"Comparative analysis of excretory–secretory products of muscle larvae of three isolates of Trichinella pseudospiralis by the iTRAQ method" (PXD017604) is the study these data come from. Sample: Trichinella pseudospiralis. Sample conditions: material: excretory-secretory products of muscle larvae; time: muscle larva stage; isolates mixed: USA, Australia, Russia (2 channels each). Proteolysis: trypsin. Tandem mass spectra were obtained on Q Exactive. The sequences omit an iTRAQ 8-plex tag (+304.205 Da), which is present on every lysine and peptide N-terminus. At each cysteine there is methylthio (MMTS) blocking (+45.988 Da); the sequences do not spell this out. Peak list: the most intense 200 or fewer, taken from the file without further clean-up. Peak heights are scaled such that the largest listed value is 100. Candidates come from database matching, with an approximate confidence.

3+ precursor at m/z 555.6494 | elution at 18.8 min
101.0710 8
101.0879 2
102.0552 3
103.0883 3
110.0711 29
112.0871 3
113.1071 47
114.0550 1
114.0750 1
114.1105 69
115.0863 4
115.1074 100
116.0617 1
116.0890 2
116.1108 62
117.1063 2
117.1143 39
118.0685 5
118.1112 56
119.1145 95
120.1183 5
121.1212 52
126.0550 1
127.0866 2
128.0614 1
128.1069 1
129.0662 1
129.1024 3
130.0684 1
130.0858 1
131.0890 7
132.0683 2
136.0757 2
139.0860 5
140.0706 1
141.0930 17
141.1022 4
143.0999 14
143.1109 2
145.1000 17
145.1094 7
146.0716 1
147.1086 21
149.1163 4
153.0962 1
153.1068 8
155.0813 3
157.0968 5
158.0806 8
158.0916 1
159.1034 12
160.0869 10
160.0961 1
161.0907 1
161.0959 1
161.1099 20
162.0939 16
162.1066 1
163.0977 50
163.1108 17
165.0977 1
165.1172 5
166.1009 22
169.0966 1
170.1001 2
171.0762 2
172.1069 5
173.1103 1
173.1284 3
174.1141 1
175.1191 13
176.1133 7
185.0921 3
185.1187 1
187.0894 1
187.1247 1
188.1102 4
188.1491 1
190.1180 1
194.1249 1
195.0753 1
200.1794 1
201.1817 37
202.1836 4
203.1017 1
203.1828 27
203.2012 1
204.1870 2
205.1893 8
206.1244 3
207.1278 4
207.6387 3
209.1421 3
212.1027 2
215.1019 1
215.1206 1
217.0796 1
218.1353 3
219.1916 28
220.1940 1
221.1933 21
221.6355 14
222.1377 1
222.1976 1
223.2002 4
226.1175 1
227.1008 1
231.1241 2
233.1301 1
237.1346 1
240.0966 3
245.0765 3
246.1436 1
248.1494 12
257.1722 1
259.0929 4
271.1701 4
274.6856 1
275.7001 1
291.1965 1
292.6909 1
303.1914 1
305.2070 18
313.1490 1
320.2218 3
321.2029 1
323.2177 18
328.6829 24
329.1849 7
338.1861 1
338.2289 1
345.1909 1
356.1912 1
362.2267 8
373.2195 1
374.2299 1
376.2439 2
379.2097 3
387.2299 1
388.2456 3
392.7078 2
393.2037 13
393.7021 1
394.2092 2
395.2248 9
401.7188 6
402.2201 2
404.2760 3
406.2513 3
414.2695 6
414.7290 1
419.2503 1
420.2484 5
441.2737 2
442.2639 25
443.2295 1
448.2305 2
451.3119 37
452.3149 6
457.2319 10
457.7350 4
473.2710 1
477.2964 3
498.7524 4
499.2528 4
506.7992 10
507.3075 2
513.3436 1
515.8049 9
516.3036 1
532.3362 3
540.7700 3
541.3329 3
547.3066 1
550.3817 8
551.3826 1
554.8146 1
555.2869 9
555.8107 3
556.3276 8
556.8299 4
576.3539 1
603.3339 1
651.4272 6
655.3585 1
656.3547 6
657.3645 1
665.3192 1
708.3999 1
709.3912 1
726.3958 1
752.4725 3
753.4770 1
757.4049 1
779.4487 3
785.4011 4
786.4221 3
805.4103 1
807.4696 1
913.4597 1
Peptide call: HVDEQTTVK - near certain, 99%
Elemental formula: C58[13C]14H121N19[15N]2O23
Bonds covered: 8 of 8
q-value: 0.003
Source protein: Alpha-1-antiproteinase (SERPINA1, P34955)
Organism: Bos taurus
Observed mass: 1663.926 Da
Termini: one end was not made by the enzyme
Order not shown by the fragments: none
What each peak is:
y1: 451.3119
y2: 550.3817
y3: 651.4272
y4: 752.4725
b1: 442.2639
b1 2+: 221.6355
b2: 541.3329
b2 2+: 271.1701
b3: 656.3547
b3 2+: 328.6829
b4: 785.4011
b4 2+: 393.2037
b5: 913.4597
b5 2+: 457.2319
y8-H2O 2+: 603.3339
b5-H2O 2+: 448.2305
b6-H2O 2+: 498.7524
a1: 414.2695
a2: 513.3436
a4: 757.4049
immonium Q: 101.0710
immonium E: 102.0552
immonium H: 110.0711
whole tag: 305.2070
reporter ion: 113.1071
reporter ion: 114.1105
reporter ion: 115.1074
reporter ion: 116.1108
reporter ion: 117.1063
reporter ion: 117.1143
reporter ion: 118.1112
reporter ion: 119.1145
reporter ion: 120.1183
reporter ion: 121.1212
b1 2+ M+1: 222.1377
b3 2+ M+1: 329.1849
b4 2+ M+1: 393.7021
y1 M+1: 452.3149
b5 2+ M+1: 457.7350
b6-H2O 2+ M+1: 499.2528
y2 M+1: 551.3826
y4 M+1: 753.4770